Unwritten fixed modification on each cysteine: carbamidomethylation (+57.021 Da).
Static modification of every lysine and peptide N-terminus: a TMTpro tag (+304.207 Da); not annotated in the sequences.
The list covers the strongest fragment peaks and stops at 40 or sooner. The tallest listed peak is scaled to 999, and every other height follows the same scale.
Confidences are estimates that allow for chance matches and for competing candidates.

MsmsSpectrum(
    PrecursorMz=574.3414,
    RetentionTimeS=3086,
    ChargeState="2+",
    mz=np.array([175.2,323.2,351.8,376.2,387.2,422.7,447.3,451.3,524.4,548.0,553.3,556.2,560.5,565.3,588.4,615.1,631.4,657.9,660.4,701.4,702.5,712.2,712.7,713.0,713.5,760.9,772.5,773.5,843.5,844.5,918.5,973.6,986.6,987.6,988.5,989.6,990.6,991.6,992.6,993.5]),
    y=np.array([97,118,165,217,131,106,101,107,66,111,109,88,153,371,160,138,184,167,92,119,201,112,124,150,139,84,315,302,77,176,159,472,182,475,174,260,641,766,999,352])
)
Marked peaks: [(175.2, "y1"), (376.2, "b1"), (447.3, "b2"), (560.5, "b3"), (565.3, "precursor-H2O^2+"), (588.4, "y6"), (631.4, "b4"), (701.4, "y7"), (702.5, "b5"), (772.5, "y8"), (844.5, "b7"), (973.6, "b8")]
Candidate: AALAAAAER (99%)
Modifications: only the fixed ones; Molecular formula: C43[13C]7H87N13[15N]2O15; Matched intensity: 29%; Backbone bonds with an ion: 7 of 8; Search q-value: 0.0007

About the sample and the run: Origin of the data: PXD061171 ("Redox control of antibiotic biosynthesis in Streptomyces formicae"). Species: Streptomyces formicae. Conditions of this sample: material: whole-cell biomass; medium: SFM agar; time: 5 days growth. For digestion, trypsin was used. Instrument: Orbitrap Eclipse, CID. Expect fragment mass errors of up to 0.5 m/z.